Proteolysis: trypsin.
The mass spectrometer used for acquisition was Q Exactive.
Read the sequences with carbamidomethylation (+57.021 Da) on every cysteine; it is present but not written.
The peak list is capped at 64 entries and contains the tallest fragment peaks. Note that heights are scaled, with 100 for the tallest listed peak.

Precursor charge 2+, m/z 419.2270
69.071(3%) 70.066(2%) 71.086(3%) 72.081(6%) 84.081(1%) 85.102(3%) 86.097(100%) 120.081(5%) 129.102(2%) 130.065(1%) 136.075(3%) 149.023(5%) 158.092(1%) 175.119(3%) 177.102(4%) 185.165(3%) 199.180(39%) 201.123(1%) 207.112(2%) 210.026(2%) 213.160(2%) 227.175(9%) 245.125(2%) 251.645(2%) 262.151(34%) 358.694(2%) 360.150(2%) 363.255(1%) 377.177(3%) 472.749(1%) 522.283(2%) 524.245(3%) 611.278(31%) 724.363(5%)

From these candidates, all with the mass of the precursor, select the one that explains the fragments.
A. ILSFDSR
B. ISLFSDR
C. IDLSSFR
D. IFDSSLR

A, which is ILSFDSR. Match counts for b and y ions: 7 for A, 5 for B, 2 for C and 2 for D.

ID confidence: high
Peak annotations: imm L/I 86.097 | imm F 120.081 | y1-NH3 158.092 | y1 175.119 | a2 199.180 | int(LS) 201.123 | b2 227.175 | y2-NH3 245.125 | y2 262.151 | y3-NH3 360.150 | y3 377.177 | y4 524.245 | y5 611.278 | y6 724.363